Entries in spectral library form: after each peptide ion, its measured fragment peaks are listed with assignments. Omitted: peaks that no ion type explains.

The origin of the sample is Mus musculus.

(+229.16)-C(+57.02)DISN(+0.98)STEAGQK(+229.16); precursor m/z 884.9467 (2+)
230.171=100 whole tag
362.206=13 a1
376.276=36 y1
390.201=13 b1
504.335=6 y2
505.229=60 b2
561.357=15 y3
590.318=4 a3
618.313=11 b3
632.394=14 y4
705.346=6 b4
761.438=4 y5
820.373=26 b5
862.486=4 y6
907.405=6 b6
949.517=9 y7
980.463=4 a7
990.444=3 b7-H2O
1008.451=4 b7
1137.496=9 b8
1151.577=5 y9
1208.530=3 b9
Match confidence: 0.99

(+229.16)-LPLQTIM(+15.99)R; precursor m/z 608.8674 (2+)
158.093=4 y1-NH3
175.120=19 y1
230.171=100 whole tag
315.260=30 a1
343.255=28 b1
553.393=4 b3
664.342=3 y5
777.428=3 y6
857.455=5 y7-NH3
874.480=37 y7
Match confidence: 0.99